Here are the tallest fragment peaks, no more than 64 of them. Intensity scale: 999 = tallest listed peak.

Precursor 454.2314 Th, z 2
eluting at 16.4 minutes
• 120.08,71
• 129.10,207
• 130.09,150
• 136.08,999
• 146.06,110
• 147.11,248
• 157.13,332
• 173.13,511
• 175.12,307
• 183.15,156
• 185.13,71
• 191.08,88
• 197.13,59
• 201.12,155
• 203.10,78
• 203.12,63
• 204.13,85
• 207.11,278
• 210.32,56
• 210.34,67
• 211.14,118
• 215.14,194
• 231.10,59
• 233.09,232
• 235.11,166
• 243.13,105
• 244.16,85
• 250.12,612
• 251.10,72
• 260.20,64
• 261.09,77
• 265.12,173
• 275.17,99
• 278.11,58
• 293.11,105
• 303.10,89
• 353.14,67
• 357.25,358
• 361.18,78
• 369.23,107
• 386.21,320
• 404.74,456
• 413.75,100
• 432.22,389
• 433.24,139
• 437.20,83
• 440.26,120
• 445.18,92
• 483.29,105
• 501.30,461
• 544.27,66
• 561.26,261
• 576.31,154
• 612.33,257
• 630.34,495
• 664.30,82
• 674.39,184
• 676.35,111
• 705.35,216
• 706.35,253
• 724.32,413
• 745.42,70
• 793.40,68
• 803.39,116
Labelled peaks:
129.10 → y1-18
130.09 → y1-17
136.08 → Y immonium
147.11 → y1
244.16 → y2
250.12 → a2
261.09 → b2-17
278.11 → b2
483.29 → y4-18
501.30 → y4
612.33 → y5-18
630.34 → y5
Matches:
- YNEEKPK	moderate
Observed mass: 906.448 Da
Probably mixed in: ALYEAGER (2+, m/z 454.73): y1 175.12, b2 185.13, y3 361.18, y4 432.22, y5 561.26, y6 724.32

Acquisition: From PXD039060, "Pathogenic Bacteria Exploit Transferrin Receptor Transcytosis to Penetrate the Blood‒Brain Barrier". Species sampled: Homo sapiens. Proteins were subjected to digestion with trypsin. Spectra from Q Exactive HF, fragmentation method HCD.